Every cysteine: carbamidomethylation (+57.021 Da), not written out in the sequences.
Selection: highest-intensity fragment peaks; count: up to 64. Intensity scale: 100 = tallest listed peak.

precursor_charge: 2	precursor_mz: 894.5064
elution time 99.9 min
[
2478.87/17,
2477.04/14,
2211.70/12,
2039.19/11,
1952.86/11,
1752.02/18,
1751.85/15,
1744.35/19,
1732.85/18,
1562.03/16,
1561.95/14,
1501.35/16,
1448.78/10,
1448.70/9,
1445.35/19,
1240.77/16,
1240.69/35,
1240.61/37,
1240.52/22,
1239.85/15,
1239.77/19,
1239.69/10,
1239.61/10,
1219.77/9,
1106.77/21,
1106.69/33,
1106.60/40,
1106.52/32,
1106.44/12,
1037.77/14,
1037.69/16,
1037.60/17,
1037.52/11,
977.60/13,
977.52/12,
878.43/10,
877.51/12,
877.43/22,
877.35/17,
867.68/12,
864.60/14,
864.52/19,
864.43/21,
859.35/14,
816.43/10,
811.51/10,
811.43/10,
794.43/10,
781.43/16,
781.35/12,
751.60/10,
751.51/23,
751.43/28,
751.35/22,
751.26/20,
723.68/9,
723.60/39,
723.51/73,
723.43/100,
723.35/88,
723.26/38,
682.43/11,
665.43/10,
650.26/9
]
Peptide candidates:
1. IILDNIELITN[+0.9840]STISK - 0.85
Modifications: deamidation on N11
Molecular formula: C79H138N18O28
Calculated monoisotopic mass: 1786.9928 Da
Mass error: +3.0 ppm
Backbone bonds with an ion: 8 of 15
Protein: Helix-turn-helix domain, rpiR family protein (TS59_0043, A0AAE2EIS9)
Position in protein: 27-42
Precursor neutral mass: 1786.998 Da
Order taken from the database: D4-N5, N11-K16
Peak identities:
mz,ion
650.26,y6
751.43,y7
864.43,y8
977.60,y9
1106.60,y10
1219.77,y11
1448.78,y13
1562.03,y14
781.43,y14 2+
682.43,b6
811.43,b7
1037.60,b9
665.43,b6-NH3
794.43,b7-NH3

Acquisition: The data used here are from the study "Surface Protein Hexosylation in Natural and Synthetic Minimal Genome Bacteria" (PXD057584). The study covers Mycoplasmoides genitalium G37 and Mycoplasma mycoides subsp. capri str. GM12. Sample details: strain: JCVI-Syn3A; material: membrane-enriched cell fraction; genotype: synthetic minimal genome; medium: SP4 medium with 3 mg/mL maltose; time: stationary phase; extract: trypsin/Lys-C digest, C18 cleanup. The enzyme used for digestion was trypsin. Instrument | LTQ Orbitrap Velos Pro. Fragment tolerance: 0.5 m/z.